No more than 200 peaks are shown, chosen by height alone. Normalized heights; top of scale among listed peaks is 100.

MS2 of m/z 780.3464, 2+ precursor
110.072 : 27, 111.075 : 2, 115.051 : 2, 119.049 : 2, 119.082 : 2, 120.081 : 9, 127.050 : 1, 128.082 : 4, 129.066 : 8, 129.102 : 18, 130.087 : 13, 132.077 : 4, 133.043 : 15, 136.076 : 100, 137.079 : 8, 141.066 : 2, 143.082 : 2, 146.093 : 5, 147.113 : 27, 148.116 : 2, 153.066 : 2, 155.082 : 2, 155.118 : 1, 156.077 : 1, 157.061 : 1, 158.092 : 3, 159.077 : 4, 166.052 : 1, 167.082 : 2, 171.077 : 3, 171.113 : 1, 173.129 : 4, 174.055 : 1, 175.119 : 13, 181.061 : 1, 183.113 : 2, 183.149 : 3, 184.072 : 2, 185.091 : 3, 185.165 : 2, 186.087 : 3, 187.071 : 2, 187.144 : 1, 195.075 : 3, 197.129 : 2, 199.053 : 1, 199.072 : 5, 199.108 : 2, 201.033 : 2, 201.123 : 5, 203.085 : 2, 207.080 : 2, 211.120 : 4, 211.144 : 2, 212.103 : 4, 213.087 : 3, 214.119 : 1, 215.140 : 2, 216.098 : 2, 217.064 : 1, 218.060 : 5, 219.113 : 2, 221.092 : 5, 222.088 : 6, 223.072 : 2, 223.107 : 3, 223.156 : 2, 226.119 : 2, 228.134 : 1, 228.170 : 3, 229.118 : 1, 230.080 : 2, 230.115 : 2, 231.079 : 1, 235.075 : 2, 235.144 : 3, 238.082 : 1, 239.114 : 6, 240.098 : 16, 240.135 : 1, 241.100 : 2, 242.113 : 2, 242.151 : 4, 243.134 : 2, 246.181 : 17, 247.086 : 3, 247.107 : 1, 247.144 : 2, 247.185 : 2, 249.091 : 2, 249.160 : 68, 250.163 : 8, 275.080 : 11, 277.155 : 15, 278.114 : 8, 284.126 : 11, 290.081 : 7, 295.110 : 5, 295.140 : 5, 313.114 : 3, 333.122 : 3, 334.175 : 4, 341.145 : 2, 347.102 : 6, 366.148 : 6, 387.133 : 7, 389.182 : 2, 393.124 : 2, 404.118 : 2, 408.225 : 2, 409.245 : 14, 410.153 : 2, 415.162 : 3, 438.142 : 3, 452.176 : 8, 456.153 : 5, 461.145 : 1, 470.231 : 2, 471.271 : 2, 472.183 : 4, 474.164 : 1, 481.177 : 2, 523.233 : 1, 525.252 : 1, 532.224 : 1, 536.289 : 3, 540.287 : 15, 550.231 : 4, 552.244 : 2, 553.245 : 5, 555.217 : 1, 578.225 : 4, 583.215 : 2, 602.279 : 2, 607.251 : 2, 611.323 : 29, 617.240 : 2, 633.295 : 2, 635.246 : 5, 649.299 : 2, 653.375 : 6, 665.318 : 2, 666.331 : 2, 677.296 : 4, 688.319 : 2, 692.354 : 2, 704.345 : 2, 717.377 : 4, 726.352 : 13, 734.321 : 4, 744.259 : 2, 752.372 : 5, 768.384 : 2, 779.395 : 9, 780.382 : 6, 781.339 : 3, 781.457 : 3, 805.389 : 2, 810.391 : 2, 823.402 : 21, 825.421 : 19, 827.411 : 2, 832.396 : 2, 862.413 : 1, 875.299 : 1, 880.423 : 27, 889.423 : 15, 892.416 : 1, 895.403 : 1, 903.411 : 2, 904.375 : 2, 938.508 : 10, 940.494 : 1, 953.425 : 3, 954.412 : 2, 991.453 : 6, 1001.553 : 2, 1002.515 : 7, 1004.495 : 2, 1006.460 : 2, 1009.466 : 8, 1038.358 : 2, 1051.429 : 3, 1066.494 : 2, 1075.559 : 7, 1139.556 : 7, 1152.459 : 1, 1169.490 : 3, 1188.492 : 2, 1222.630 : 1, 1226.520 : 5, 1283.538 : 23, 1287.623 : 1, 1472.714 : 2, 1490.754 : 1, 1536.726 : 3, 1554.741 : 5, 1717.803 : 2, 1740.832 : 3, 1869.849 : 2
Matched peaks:
int GG	115.051
y1-H2O	129.102
y1-NH3	130.087
imm. C(cam)	133.043
imm. Y	136.076
imm. Y 13C	137.079
y1	147.113
y1 13C	148.116
int GP	155.082
int EG-CO	159.077
int PN(+0.98)-CO	185.091
int EG	187.071
int AM	203.085
int PN(+0.98)	213.087
int GC(+57.02)	218.060
int YG	221.092
y2-H2O	228.170
y2	246.181
a2	249.160
a2 13C	250.163
int GGC(+57.02)	275.080
b2	277.155
int YGG	278.114
int EGP	284.126
int C(+57.02)E	290.081
int MY	295.110
b3	334.175
int GPN(+0.98)A	341.145
int GC(+57.02)E	347.102
int AMY	366.148
y3	409.245
int PN(+0.98)AM	415.162
int YGGC(+57.02)	438.142
int N(+0.98)AMY	481.177
y4	540.287
int PN(+0.98)AMY	578.225
y5	611.323
int PN(+0.98)AMYV	677.296
y6	726.352
y7	823.402
y8	880.423
y9-H2O	991.453
y9	1009.466
y10	1169.490
y11	1226.520
y12	1283.538
Hits:
1. LYGGC(+57.02)EGPN(+0.98)AMYVK	0.99
Mods: carbamidomethylation on C5 and deamidation on N9
Matched intensity: 53%
Cleavages seen: 12 of 13
Measured neutral mass: 1558.678 Da
Order not fixed by the main ion series: L1-Y2

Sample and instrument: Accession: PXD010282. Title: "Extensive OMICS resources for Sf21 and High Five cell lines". Organisms in this study: Spodoptera frugiperda and Trichoplusia ni. Experimental condition: strain: Sf21; material: cells; extract: tryptic peptides, high pH reversed-phase prefractionated; method: MaxQuant Andromeda peak list, HCD FTMS. The proteins had been digested by trypsin. The software merged each recognised isotope cluster into one peak at charge 1.